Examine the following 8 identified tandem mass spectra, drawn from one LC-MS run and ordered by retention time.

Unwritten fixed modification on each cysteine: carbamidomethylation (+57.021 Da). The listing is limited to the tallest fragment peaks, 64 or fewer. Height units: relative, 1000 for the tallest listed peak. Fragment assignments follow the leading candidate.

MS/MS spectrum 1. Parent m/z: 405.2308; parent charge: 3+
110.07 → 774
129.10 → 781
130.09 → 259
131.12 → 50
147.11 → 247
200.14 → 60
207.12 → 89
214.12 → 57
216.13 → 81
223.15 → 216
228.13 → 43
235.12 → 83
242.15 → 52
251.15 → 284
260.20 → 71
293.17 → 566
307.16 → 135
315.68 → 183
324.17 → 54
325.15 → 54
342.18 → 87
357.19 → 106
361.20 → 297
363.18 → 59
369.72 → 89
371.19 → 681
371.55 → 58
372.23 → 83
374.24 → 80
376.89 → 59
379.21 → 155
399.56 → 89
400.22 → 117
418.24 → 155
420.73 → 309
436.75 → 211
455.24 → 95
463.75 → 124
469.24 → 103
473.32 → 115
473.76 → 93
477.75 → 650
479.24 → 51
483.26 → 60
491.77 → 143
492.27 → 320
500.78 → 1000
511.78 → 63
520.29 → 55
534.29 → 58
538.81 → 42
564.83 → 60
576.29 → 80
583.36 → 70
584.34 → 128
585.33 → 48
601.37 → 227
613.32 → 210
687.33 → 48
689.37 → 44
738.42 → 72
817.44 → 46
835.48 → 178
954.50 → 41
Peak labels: 147.11 y1; 260.20 y2; 374.24 y3; 601.37 y5; 738.42 y6; 369.72 y6(2+); 835.48 y7; 418.24 y7(2+); 538.81 y9(2+); 251.15 b2; 379.21 b3; 613.32 b5; 307.16 b5(2+); 371.19 b6(2+); 420.73 b7(2+); 477.75 b8(2+); 534.29 b9(2+); 129.10 y1-H2O; 130.09 y1-NH3; 584.34 y5-NH3; 473.76 y8-NH3(2+); 361.20 b3-H2O; 469.24 b8-NH3(2+); 223.15 a2; 399.56 prec-NH3(3+); 200.14 internal QV-CO; 207.12 internal PH-CO; 214.12 internal VN; 228.13 internal QV; 235.12 internal PH; 242.15 internal LQ; 342.18 internal QVN; 363.18 internal QPH; 576.29 internal PHQVN; 689.37 internal PHQVNI; 110.07 imm H
Interpretation: HLQPHQVNIK [very high, 99%]
Measured neutral mass: 1212.671 Da
Order not shown by the fragments: none

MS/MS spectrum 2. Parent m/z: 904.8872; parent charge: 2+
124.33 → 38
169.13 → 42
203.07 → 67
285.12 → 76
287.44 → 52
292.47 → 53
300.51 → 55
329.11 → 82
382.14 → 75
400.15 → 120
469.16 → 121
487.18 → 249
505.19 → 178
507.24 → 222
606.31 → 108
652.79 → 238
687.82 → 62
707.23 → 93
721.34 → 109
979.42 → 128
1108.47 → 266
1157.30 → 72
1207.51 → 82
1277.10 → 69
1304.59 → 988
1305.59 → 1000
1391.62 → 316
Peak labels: 507.24 y5; 606.31 y6; 721.34 y7; 979.42 y9; 1108.47 y10; 1207.51 y11; 1304.59 y12; 652.79 y12(2+); 1391.62 y13; 203.07 b2; 505.19 b6; 329.11 b4-H2O; 400.15 b5-H2O; 487.18 b6-H2O; 1305.59 y12 13C
Interpretation: DSGSASPVEEEDVGSSEK [very high, 99%]
Measured neutral mass: 1807.760 Da
Order not shown by the fragments: D1-S2, G3-A5, G14-K18

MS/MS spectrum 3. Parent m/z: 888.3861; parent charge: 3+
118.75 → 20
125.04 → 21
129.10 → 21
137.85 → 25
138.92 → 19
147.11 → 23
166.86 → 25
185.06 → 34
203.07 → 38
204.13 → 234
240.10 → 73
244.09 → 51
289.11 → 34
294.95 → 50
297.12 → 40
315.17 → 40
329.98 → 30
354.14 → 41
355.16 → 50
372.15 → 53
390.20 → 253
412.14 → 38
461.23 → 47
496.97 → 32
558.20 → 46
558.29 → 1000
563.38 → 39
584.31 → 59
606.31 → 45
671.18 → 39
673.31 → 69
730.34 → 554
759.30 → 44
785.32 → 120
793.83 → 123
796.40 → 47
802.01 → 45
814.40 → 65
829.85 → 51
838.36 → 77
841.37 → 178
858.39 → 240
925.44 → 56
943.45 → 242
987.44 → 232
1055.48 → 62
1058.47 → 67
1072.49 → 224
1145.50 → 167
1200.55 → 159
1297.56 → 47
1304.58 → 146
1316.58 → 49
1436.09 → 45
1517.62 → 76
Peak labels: 147.11 y1; 204.13 y2; 390.20 y4; 461.23 y5; 558.29 y6; 673.31 y7; 730.34 y8; 858.39 y9; 987.44 y10; 1058.47 y11; 1145.50 y12; 1316.58 b11; 129.10 y1-H2O; 315.17 y3-H2O; 841.37 y9-NH3; 829.85 b15-H2O(2+); 185.06 internal DS-H2O; 203.07 internal DS; 244.09 internal GEG; 355.16 internal PAGE
Interpretation: EKLGRETEEQ[Deamidated]DSDSAEQGDPAGEGK [high, 85%]; alternatively EKLGRETEEQDSDSAEQGDPAGEGK with an M+1 precursor [very low, 10%]
The extra dalton could be deamidation or an isotope peak.
Measured neutral mass: 2662.136 Da
Order not shown by the fragments: E1-D11, S12-D13, G22-E23

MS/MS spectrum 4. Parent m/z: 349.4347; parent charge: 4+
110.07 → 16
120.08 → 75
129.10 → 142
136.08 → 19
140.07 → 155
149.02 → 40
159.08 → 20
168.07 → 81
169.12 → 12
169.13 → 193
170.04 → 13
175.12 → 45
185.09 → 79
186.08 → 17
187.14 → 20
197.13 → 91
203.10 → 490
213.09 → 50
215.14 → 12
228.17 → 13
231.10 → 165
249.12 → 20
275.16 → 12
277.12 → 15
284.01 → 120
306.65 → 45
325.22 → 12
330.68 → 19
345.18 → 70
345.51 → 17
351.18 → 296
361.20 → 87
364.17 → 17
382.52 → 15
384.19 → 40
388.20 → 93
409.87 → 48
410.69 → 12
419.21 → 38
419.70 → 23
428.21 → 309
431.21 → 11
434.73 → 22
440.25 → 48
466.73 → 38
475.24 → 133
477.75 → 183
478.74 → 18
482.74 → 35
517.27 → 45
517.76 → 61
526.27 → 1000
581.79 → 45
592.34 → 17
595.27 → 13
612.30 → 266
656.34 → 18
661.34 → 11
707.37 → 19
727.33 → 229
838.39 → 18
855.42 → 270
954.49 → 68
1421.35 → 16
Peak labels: 175.12 y1; 361.20 y2; 475.24 y3; 612.30 y4; 306.65 y4(2+); 727.33 y5; 364.17 y5(2+); 855.42 y6; 428.21 y6(2+); 954.49 y7; 477.75 y7(2+); 526.27 y8(2+); 351.18 y8(3+); 215.14 b2; 517.76 b9(2+); 345.51 b9(3+); 595.27 y4-NH3; 838.39 y6-NH3; 419.21 y6-H2O(2+); 419.70 y6-NH3(2+); 517.27 y8-H2O(2+); 581.79 y9-H2O(2+); 197.13 b2-H2O; 187.14 a2; 345.18 prec-NH3(4+); 203.10 internal TE-CO; 213.09 internal TE-H2O; 228.17 internal VK; 231.10 internal TE; 325.22 internal PVK; 440.25 internal PVKD; 110.07 imm H
Interpretation: LTEPVKDHNWR [very high, 99%]
Measured neutral mass: 1393.710 Da
Order not shown by the fragments: L1-T2

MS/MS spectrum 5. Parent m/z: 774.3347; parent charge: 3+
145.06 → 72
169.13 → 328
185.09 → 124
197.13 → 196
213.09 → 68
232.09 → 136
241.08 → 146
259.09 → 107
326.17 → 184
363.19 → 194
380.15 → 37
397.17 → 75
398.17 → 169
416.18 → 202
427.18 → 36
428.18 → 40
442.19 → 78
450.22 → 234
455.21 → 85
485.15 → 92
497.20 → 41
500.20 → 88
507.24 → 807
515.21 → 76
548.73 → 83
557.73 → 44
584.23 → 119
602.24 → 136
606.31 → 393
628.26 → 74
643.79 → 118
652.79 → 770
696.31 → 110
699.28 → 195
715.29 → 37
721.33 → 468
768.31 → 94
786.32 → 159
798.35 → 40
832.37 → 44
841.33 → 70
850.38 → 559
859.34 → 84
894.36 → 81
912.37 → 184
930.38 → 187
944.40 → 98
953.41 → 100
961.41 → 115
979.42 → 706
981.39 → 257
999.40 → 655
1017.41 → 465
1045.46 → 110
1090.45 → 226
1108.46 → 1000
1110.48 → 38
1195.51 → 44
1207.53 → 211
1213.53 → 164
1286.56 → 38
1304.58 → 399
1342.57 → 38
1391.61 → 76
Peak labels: 363.19 y3; 450.22 y4; 507.24 y5; 606.31 y6; 721.33 y7; 850.38 y8; 979.42 y9; 1108.46 y10; 1207.53 y11; 1304.58 y12; 652.79 y12(2+); 1391.61 y13; 696.31 y13(2+); 953.41 y19(2+); 1045.46 y21(2+); 145.06 b2; 232.09 b3; 416.18 b5; 628.26 b7; 715.29 b8; 859.34 b10; 930.38 b11; 1017.41 b12; 1213.53 b14; 1342.57 b15; 832.37 y8-H2O; 961.41 y9-H2O; 1090.45 y10-H2O; 1286.56 y12-H2O; 643.79 y12-H2O(2+); 944.40 y19-H2O(2+); 398.17 b5-H2O; 841.33 b10-H2O; 912.37 b11-H2O; 999.40 b12-H2O; 1195.51 b14-H2O; 169.13 internal PV-CO; 185.09 internal SP; 197.13 internal PV; 213.09 internal PD; 241.08 internal EE-H2O; 259.09 internal EE; 326.17 internal PVE; 397.17 internal PSPD; 455.21 internal PVEE; 515.21 internal PDSGSA; 699.28 internal PVEEED
Interpretation: SGSPSPDSGSASPVEEEDVGSSEK [very high, 99%]
Measured neutral mass: 2319.982 Da
Order not shown by the fragments: S1-G2, P4-S5, P6-D7, G9-S10, S22-K24

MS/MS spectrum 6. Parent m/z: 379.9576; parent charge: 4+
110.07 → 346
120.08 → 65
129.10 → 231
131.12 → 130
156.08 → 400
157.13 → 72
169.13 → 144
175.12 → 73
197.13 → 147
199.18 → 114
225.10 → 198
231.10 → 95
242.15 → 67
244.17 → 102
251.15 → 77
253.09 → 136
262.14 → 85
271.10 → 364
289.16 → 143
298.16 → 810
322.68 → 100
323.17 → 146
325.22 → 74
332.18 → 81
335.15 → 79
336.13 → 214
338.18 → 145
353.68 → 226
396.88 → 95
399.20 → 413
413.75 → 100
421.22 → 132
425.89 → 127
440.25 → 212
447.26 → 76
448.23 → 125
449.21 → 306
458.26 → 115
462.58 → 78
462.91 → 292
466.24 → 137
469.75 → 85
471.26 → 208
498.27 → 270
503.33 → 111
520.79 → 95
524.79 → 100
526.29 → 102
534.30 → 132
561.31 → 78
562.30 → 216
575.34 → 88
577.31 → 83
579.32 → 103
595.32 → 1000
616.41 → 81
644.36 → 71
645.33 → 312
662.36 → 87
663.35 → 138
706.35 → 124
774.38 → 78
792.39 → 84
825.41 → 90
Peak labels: 156.08 y1; 271.10 y2; 399.20 y3; 498.27 y4; 595.32 y5; 298.16 y5(2+); 825.41 y7; 469.75 y8(2+); 526.29 y9(2+); 396.88 y10(3+); 425.89 y11(3+); 242.15 b2; 466.24 b4; 579.32 b5; 253.09 y2-H2O; 577.31 y5-H2O; 289.16 y5-H2O(2+); 706.35 y6-H2O; 353.68 y6-H2O(2+); 448.23 b4-H2O; 449.21 b4-NH3; 561.31 b5-H2O; 562.30 b5-NH3; 169.13 internal PV-CO; 197.13 internal PV; 225.10 internal SH; 231.10 internal TE; 251.15 internal HL; 325.22 internal PVK; 338.18 internal SHL; 440.25 internal PVKD; 110.07 imm H
Interpretation: LQSHLLTEPVKDH [very high, 98%]
Measured neutral mass: 1515.801 Da
Order not shown by the fragments: L1-Q2, T7-E8

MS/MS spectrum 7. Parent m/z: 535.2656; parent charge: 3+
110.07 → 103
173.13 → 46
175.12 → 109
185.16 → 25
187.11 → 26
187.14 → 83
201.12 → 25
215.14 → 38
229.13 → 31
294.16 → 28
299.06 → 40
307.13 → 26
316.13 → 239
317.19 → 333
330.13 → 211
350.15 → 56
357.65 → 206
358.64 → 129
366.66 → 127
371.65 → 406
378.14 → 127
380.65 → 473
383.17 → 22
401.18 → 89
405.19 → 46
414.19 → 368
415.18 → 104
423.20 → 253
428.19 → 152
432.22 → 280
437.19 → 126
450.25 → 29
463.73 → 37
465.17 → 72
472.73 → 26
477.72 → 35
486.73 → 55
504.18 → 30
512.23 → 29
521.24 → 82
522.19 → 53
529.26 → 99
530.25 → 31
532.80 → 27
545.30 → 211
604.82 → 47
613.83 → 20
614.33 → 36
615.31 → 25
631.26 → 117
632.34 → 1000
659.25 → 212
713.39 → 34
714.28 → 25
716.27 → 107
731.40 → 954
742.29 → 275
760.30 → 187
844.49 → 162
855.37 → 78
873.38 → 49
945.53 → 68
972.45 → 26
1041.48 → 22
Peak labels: 175.12 y1; 317.19 y3; 432.22 y4; 545.30 y5; 632.34 y6; 731.40 y7; 844.49 y8; 945.53 y9; 613.83 y12(2+); 378.14 b3; 465.17 b4; 522.19 b5; 659.25 b6; 330.13 b6(2+); 760.30 b7; 380.65 b7(2+); 873.38 b8; 437.19 b8(2+); 972.45 b9; 486.73 b9(2+); 530.25 b10(2+); 229.13 y2-NH3; 614.33 y6-H2O; 615.31 y6-NH3; 713.39 y7-H2O; 532.80 y10-H2O(2+); 604.82 y12-H2O(2+); 504.18 b5-H2O; 742.29 b7-H2O; 371.65 b7-H2O(2+); 855.37 b8-H2O; 428.19 b8-H2O(2+); 477.72 b9-H2O(2+); 1041.48 b10-H2O; 521.24 b10-H2O(2+); 350.15 a3; 631.26 a6; 529.26 prec-H2O(3+); 173.13 internal SL-CO; 187.11 internal VS; 187.14 internal TI-CO; 201.12 internal SL; 215.14 internal TI; 383.17 internal SGHT; 110.07 imm H
Interpretation: [Gln->pyro-Glu]-QEHSGHTIVSLDAAR [very high, 99%]
Measured neutral mass: 1602.775 Da
Order not shown by the fragments: Q1-H3

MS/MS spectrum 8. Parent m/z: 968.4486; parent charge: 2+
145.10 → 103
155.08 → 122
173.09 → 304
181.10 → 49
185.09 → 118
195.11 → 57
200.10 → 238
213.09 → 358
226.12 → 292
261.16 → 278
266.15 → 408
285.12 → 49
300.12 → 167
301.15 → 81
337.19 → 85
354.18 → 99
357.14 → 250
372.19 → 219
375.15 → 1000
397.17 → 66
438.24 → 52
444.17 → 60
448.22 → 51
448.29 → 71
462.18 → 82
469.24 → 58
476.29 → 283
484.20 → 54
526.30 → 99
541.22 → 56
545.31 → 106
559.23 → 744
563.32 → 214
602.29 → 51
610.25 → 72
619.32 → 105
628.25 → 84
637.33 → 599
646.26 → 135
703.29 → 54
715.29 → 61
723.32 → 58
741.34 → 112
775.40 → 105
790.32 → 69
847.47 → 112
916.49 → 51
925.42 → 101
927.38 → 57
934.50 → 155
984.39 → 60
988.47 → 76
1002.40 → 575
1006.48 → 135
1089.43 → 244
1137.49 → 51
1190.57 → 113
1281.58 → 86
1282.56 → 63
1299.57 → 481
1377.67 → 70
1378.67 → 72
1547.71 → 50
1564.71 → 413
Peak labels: 375.15 y4; 462.18 y5; 559.23 y6; 646.26 y7; 703.29 y8; 790.32 y9; 1002.40 y11; 1089.43 y12; 1299.57 y14; 1564.71 y17; 173.09 b2; 372.19 b4; 469.24 b5; 637.33 b7; 847.47 b9; 934.50 b10; 1377.67 b15; 357.14 y4-H2O; 444.17 y5-H2O; 541.22 y6-H2O; 628.25 y7-H2O; 984.39 y11-H2O; 155.08 b2-H2O; 226.12 b3-H2O; 354.18 b4-H2O; 619.32 b7-H2O; 916.49 b10-H2O; 145.10 a2; 185.09 internal SP; 195.11 internal PP; 200.10 internal AQ; 213.09 internal PD; 266.15 internal PPA; 300.12 internal SPD; 301.15 internal TAQ; 397.17 internal PSPD; 476.29 internal PPAPL; 484.20 internal PSPDS; 563.32 internal PPAPLS; 1378.67 b15 13C
Interpretation: ATAQPPAPLSPDSGSPSPDSG [very high, 99%]
Measured neutral mass: 1934.883 Da
Order not shown by the fragments: A1-T2, A3-Q4, P6-A7, P8-L9, P11-D12, P18-G21

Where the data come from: Origin (species): Homo sapiens. Fragmentation mode: HCD.